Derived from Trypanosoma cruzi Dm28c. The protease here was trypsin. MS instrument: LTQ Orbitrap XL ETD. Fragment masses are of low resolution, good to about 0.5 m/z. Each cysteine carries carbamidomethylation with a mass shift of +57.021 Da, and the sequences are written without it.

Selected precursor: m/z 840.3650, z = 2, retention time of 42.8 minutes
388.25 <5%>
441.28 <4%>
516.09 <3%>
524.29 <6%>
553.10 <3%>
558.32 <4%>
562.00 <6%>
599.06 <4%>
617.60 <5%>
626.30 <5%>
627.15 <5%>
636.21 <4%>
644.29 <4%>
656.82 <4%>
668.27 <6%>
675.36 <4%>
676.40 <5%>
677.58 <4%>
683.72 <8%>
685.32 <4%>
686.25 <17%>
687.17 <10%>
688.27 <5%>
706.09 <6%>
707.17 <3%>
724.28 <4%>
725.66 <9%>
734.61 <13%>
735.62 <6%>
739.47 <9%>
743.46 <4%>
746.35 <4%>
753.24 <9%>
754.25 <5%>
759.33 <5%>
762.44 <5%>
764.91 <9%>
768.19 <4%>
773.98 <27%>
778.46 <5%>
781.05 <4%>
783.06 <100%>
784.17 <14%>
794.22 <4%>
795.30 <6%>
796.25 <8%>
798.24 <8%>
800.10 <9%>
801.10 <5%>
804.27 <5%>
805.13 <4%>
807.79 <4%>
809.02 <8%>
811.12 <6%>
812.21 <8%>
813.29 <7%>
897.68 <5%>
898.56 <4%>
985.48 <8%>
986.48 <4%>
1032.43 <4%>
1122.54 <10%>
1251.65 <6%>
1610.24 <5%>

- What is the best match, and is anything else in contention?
  DPTDEHSDFLTMGSK 99%

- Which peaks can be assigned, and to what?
  558.32 [b5] | 562.00 [y10++] | 626.30 [y11++] | 636.21 [y6] | 683.72 [y12++] | 686.25 [b12-H2O++] | 725.66 [y13-H2O++] | 734.61 [y13++] | 773.98 [y14-H2O++] | 783.06 [y14++] | 985.48 [y9] | 986.48 [y9 iso1] | 1122.54 [y10] | 1251.65 [y11]

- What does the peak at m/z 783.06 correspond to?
  Assignment for m/z 783.06: y14++, i.e. the last 14 residues (PTDEHSDFLTMGSK), charge 2+.

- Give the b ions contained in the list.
  b5.

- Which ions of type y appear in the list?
  y6, y9, y10, y11, y12, y13 and y14.